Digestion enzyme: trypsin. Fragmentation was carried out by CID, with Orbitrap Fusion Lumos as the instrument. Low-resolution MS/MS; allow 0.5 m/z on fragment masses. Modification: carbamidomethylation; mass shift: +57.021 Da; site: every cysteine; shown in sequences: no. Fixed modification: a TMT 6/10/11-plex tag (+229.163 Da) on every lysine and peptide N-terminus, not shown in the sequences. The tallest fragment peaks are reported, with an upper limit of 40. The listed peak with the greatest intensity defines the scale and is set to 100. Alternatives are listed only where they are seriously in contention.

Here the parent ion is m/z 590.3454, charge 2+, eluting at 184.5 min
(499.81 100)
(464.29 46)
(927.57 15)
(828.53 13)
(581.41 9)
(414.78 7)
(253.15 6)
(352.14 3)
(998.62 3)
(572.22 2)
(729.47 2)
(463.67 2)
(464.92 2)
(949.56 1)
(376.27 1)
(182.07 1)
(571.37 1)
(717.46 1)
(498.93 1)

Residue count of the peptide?
9 amino acid residues.

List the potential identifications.
  IDISAVVAY (prob. 0.99)

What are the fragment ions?
182.07	y(1)
253.15	y(2)
352.14	y(3)
571.37	b(3)
581.41	precursor-H2O^2
729.47	b(5)
828.53	b(6)
927.57	b(7)
998.62	b(8)

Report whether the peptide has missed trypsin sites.
No missed sites.